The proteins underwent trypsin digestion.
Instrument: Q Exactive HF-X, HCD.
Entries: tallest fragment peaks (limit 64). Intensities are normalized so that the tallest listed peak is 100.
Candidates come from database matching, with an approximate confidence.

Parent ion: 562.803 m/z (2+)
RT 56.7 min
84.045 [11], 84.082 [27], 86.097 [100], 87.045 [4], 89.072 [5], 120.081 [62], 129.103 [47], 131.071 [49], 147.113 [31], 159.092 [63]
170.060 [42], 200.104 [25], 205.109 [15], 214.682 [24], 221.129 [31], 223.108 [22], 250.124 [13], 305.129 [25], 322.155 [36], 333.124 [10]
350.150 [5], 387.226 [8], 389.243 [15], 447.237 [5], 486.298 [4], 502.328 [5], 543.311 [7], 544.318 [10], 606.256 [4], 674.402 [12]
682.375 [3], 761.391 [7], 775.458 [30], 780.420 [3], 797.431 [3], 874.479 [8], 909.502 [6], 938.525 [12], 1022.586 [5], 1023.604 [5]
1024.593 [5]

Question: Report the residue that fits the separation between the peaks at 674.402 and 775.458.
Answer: Taking the difference yields 101.056, in agreement with threonine (T), residue mass 101.048.

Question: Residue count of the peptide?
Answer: Peptide length = 9 residues.

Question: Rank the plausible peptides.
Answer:
- WYTTAILEK 99%

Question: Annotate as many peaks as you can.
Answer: 147.11 [y1], 389.24 [y3], 502.33 [y4], 674.40 [y6], 775.46 [y7], 938.53 [y8], 350.15 [b2], 129.10 [y1-H2O], 322.16 [a2], 387.23 [int TTAI], 84.05 [imm E-H2O], 84.08 [imm K-NH3], 86.10 [imm L/I], 159.09 [imm W]

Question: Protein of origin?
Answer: DnaJ protein, putative (PF3D7_1413900, Q8ILV6), residues 339 to 347.